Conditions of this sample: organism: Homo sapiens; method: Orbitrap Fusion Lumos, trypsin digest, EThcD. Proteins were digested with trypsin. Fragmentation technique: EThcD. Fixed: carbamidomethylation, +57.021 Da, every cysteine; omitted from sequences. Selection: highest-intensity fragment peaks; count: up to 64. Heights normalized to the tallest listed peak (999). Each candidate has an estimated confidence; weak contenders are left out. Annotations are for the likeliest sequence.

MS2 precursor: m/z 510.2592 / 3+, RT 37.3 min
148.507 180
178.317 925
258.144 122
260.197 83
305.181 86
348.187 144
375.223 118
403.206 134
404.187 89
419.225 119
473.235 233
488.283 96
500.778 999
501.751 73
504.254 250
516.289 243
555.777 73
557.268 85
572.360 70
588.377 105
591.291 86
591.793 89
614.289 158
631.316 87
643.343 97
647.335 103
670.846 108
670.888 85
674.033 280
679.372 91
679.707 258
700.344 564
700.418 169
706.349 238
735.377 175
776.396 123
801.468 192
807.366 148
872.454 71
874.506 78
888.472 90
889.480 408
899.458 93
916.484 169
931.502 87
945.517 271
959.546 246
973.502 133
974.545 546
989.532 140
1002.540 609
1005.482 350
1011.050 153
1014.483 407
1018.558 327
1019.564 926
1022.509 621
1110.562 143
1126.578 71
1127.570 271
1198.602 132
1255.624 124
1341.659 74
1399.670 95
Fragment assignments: 700.344 c15++, 1014.483 c10, 1127.570 c11, 504.254 parent-H2O+++, 516.289 z6, 706.349 z15++, 916.484 z10, 614.289 c6, 348.187 y4, 989.532 y11, 403.206 z5, 973.502 z11, 1198.602 c12, 1255.624 c13, 258.144 y6-NH3++, 419.225 y5, 670.846 y14++, 647.335 y7, 1399.670 c15, 899.458 c9, 591.793 b12++ isotope, 631.316 z7, 305.181 c3, 591.291 b12++, 557.268 c5, 1341.659 c14-H, 555.777 b11++, 1126.578 y12
Putative peptide: TSVDHGTALDLAGSGK
Estimated confidence: confident
Mass error: +1.9 ppm | Order not shown by the fragments: T7-L9, S14-G15